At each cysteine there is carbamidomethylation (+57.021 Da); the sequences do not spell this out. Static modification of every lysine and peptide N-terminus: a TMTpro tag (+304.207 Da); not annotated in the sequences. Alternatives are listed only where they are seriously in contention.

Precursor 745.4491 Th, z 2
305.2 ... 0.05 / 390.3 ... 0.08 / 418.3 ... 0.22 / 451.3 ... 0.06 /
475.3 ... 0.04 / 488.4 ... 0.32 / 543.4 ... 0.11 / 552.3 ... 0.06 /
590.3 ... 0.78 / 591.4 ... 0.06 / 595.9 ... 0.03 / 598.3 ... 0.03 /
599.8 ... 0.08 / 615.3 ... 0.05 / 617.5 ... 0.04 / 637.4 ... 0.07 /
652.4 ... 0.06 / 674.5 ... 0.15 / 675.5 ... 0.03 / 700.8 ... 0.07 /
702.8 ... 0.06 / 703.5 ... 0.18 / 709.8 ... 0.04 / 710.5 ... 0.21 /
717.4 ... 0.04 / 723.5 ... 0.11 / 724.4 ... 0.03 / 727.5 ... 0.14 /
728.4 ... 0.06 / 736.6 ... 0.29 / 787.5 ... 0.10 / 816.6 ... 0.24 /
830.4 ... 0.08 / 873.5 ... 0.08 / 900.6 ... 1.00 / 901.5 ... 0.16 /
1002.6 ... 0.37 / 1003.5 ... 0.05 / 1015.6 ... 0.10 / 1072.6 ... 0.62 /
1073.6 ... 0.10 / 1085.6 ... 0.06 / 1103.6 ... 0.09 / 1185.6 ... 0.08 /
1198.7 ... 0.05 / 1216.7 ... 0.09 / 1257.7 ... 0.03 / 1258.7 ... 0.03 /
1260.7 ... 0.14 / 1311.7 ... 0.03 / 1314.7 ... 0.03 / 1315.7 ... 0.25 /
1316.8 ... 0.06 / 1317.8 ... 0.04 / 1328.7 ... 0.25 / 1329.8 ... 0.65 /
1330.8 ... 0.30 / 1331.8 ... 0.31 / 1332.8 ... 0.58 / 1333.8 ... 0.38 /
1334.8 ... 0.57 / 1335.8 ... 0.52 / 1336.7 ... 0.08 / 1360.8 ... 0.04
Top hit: LGDLLGETLVR - confident, 99%
Mods: only the fixed ones; Formula: C60[13C]7H117N15[15N]2O20; Calculated mass: 1488.8836 Da; Precursor mass error: +0.0 ppm; Explained intensity: 50%; Bond coverage: 10 of 10; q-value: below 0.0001; Protein: Phosphoenolpyruvate carboxylase (ppc, A0A291Q9V6); Protein positions: 29-39; Precursor neutral mass: 1488.884 Da; Residues the ladder does not order: none
Marked peaks:
| m/z | ion |
|---|---|
| 900.6 | y(8) |
| 590.3 | b(3) |
| 1072.6 | y(10) |
| 1002.6 | b(7) |
| 488.4 | y(4) |
| 736.6 | p-18(2+) |
| 1315.7 | b(10) |
| 816.6 | b(5) |
| 418.3 | b(1) |
| 703.5 | b(4) |
| 901.5 | y(8) iso1 |
| 674.5 | y(6) |
| 1073.6 | y(10) iso1 |
| 787.5 | y(7) |
| 1015.6 | y(9) |
| 1216.7 | b(9) |
| 1103.6 | b(8) |
| 390.3 | a(1) |
| 873.5 | b(6) |
| 1085.6 | b(8)-18 |
| 1316.8 | b(10) iso1 |
| 591.4 | b(3) iso1 |
| 1198.7 | b(9)-18 |
| 1003.5 | b(7) iso1 |
| 475.3 | b(2) |
| 617.5 | y(5) |

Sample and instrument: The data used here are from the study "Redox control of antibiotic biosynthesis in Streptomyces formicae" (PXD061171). organism=Streptomyces formicae. Proteins were digested with trypsin. Fragmentation was carried out by CID, with Orbitrap Eclipse as the instrument. Low-resolution MS/MS; allow 0.5 m/z on fragment masses.